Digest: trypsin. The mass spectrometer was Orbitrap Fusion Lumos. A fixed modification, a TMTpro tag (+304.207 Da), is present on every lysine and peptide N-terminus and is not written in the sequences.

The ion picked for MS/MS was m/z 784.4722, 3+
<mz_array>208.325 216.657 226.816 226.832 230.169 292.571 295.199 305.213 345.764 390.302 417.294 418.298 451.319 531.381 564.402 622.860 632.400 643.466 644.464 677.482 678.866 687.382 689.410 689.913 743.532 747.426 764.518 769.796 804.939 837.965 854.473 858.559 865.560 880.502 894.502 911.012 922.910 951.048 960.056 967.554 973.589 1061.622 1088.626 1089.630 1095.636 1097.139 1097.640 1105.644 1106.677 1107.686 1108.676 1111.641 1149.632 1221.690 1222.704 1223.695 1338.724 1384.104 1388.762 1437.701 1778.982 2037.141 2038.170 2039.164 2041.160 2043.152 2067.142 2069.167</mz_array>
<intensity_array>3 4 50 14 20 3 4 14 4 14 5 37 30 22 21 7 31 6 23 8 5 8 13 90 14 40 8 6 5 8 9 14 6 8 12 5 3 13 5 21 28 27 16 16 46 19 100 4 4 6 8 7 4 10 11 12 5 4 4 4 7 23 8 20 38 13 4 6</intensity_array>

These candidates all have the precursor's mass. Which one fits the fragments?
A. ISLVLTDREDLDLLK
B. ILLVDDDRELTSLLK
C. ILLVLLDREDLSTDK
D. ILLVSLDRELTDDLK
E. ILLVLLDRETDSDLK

B
Matches among the b and y ions: 8 for A, 24 for B, 10 for C, 12 for D and 12 for E.

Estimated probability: 99%
Matched peaks: y1 451.319; y2 564.402; y3 677.482; y4 764.518; y5 865.560; y7 1107.686; y8(2+) 632.400; y9(2+) 689.913; y10(2+) 747.426; y11(2+) 804.939; y12(2+) 854.473; y13(2+) 911.012; y14(2+) 967.554; b1 418.298; b2 531.381; b3 644.464; b4 743.532; b5 858.559; b6 973.589; b8(2+) 622.860; b9(2+) 687.382; b12(2+) 837.965; b13(2+) 894.502; b14(2+) 951.048; b9-17(2+) 678.866; a1 390.302; intact tag 305.213